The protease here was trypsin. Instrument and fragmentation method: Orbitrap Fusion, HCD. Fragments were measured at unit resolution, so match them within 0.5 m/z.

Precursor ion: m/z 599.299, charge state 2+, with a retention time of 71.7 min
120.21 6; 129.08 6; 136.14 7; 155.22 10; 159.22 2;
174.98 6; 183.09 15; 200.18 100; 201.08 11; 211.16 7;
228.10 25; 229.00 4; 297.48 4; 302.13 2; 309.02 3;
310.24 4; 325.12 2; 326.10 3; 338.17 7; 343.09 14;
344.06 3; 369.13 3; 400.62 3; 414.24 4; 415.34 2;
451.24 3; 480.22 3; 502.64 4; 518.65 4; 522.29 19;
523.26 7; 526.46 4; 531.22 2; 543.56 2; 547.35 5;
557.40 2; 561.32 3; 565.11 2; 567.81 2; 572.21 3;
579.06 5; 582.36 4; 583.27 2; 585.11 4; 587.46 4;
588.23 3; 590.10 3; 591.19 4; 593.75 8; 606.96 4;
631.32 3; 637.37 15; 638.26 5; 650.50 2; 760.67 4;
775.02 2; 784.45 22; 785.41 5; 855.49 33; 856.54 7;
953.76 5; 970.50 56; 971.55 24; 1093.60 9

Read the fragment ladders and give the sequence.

Precursor m/z 599.299 at 2+ works out to 1196.583 Da neutral mass.

y-ion ladder, read starting at the C-terminus, from H2O plus a proton (19.018):
y1 174.98: +155.96 = R
y2 338.17: +163.19 = Y
y3 451.24: +113.07 = L/I
y4 522.29: +71.05 = A
y5 637.37: +115.08 = D
y6 784.45: +147.08 = F
y7 855.49: +71.04 = A
y8 970.50: +115.01 = D
Final y -> MH+: 227.09 = a gap that fits A + R, or K/Q + V, or L/I + N (order open)

b series | from N-terminus | start H+ (1.007):
b2 228.10: +227.09 = a gap that fits A + R, or K/Q + V, or L/I + N (order open)
b3 343.09: +114.99 = D
b4 414.24: +71.15 = A
b5 561.32: +147.08 = F

Partial sequence: <gap 227.09>DAFDALYR. Each L may be isoleucine.

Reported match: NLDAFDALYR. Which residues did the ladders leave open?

NL accounts for the 227.09 gap (calc. 227.127).
Total: 1196.583 Da calculated, 1196.583 Da from the precursor.

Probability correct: 99%
Explained peaks: 174.98 = y1; 338.17 = y2; 451.24 = y3; 522.29 = y4; 637.37 = y5; 784.45 = y6; 855.49 = y7; 970.50 = y8; 228.10 = b2; 343.09 = b3; 414.24 = b4; 561.32 = b5; 211.16 = b2-NH3; 325.12 = b3-H2O; 326.10 = b3-NH3; 200.18 = a2; 120.21 = Imm-F; 136.14 = Imm-Y; 523.26 = y4 isotope; 638.26 = y5 isotope; 785.41 = y6 isotope; 856.54 = y7 isotope; 971.55 = y8 isotope